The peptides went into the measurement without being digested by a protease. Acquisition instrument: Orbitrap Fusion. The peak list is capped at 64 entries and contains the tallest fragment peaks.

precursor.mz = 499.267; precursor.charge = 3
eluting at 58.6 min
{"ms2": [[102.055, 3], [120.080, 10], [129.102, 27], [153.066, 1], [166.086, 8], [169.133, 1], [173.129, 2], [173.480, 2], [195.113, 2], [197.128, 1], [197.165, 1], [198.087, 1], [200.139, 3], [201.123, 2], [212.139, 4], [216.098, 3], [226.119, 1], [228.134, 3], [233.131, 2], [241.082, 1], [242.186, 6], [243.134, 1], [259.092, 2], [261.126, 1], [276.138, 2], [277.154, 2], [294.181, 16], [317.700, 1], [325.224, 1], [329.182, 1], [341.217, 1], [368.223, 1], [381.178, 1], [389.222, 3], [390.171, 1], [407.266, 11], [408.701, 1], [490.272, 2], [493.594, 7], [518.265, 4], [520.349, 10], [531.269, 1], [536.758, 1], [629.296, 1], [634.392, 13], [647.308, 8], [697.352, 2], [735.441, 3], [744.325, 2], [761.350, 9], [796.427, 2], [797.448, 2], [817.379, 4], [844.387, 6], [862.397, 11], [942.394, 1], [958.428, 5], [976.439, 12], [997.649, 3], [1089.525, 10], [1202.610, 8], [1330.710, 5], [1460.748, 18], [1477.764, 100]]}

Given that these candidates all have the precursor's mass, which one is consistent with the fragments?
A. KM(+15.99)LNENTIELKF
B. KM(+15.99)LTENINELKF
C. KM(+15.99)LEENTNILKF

C: KM(+15.99)LEENTNILKF. Matches (b and y ions) = 9 for A, 10 for B and 20 for C.

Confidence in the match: 99%
Fragment assignments:
y(2) 294.181
y(5) 634.392
b(8) 976.439
y(3) 407.266
b(7) 862.397
b(9) 1089.525
imm. F 120.080
y(4) 520.349
b(6) 761.350
y(1) 166.086
b(10) 1202.610
b(5) 647.308
precursor-NH3+++ 493.594
int. LK 242.186
b(7)-H2O 844.387
b(8)-H2O 958.428
b(11) 1330.710
b(4) 518.265
b(2)-CH4SO 212.139
y(6) 735.441
int. NT 216.098
int. NI-CO 200.139
imm. E 102.055
b(3) 389.222
int. NI 228.134
y(2)-NH3 277.154
b(3)++ 195.113
b(6)-CH4SO 697.352
b(2) 276.138
int. EE 259.092
b(6)-NH3 744.325
int. M(+15.99)L-CO 233.131
a(4) 490.272
int. M(+15.99)L 261.126
b(6)++ 381.178
y(6)++ 368.223
int. TNI 329.182
y(5)++ 317.700
int. M(+15.99)LE 390.171
b(5)-H2O 629.296
int. NT-H2O 198.087
b(3)-CH4SO 325.224
b(9)-NH3++ 536.758
int. LE 243.134
int. EE-H2O 241.082
int. NIL 341.217